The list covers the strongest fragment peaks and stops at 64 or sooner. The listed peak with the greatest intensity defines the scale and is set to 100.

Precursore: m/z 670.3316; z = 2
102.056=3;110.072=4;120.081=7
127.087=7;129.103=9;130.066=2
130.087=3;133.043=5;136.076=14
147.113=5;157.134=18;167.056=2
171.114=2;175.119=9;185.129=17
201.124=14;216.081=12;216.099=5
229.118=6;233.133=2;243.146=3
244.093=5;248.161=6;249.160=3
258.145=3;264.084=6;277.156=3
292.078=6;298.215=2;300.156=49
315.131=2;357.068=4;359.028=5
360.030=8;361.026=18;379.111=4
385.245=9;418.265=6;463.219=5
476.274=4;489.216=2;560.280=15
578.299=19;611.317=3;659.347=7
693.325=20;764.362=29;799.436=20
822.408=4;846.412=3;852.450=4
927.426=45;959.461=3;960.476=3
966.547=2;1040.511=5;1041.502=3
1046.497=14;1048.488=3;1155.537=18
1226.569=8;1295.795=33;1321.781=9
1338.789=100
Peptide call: IADIYAN[+0.9840]C[+57.0215]GITK
Confidence: 0.99
Alternatives: nothing close
PTMs: deamidation on N7 and carbamidomethylation on C8 | Theoretical neutral mass: 1338.6490 Da | Bonds covered: 10 of 11
Assigned peaks:
102.056=3 ?;110.072=4 ?;120.081=7 ?
127.087=7 ?;129.103=9 y1-H2O;130.066=2 ?
130.087=3 y1-NH3;133.043=5 imm. C(cam);136.076=14 imm. Y
147.113=5 y1;157.134=18 a2;167.056=2 ?
171.114=2 int GI;175.119=9 ?;185.129=17 b2
201.124=14 int DI-CO;216.081=12 ?;216.099=5 ?
229.118=6 int DI;233.133=2 ?;243.146=3 ?
244.093=5 ?;248.161=6 y2;249.160=3 int IY-CO
258.145=3 ?;264.084=6 ?;277.156=3 int IY
292.078=6 ?;298.215=2 ?;300.156=49 b3
315.131=2 ?;357.068=4 ?;359.028=5 ?
360.030=8 ?;361.026=18 ?;379.111=4 ?
385.245=9 ?;418.265=6 y4;463.219=5 int ADIY
476.274=4 ?;489.216=2 ?;560.280=15 ?
578.299=19 y5;611.317=3 ?;659.347=7 ?
693.325=20 y6;764.362=29 y7;799.436=20 ?
822.408=4 ?;846.412=3 ?;852.450=4 ?
927.426=45 y8;959.461=3 ?;960.476=3 ?
966.547=2 ?;1040.511=5 y9;1041.502=3 ?
1046.497=14 ?;1048.488=3 ?;1155.537=18 y10
1226.569=8 y11;1295.795=33 ?;1321.781=9 ?
1338.789=100 ?

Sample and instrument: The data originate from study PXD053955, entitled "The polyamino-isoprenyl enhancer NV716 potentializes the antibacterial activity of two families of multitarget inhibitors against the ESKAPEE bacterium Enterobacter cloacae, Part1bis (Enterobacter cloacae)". The specimen is from Enterobacter cloacae. Protease: trypsin. Instrument = Q Exactive Plus. Fragments with a clear isotope pattern were recalculated as singly charged ions.